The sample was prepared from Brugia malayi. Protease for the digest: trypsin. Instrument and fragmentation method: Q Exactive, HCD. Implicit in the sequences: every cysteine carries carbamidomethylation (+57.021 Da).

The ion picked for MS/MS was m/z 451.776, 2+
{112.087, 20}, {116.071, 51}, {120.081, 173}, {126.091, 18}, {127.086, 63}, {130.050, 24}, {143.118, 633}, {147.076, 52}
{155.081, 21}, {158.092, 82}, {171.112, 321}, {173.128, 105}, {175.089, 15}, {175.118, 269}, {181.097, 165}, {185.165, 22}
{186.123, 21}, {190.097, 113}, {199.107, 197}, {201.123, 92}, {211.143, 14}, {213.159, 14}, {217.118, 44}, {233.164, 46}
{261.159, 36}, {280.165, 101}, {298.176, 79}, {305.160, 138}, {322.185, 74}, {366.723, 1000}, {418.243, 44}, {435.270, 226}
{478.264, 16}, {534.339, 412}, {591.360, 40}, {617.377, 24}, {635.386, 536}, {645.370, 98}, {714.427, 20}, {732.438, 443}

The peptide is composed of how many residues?
8 residues in total.

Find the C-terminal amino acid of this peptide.
Residue: arginine (R).

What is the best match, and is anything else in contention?
GLPTVIFR [0.99]

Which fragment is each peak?
175.118: y_1+ +R
322.185: y_2+ +F
435.270: y_3+ +I
534.339: y_4+ +V
635.386: y_5+ +T
732.438: y_6+ +P
366.723: y_6++
171.112: b_2+ +GL
158.092: y_1-NH3+
305.160: y_2-NH3+
418.243: y_3-NH3+
617.377: y_5-H2O+
714.427: y_6-H2O+
143.118: a_2+
173.128: internal-TV-CO
181.097: internal-PT-H2O
185.165: internal-VI-CO
199.107: internal-PT
201.123: internal-TV
211.143: internal-LP
213.159: internal-VI
233.164: internal-IF-CO
261.159: internal-IF
280.165: internal-PTV-H2O
298.176: internal-PTV
112.087: immonium R-NH3
120.081: immonium F

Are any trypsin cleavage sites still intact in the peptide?
Zero.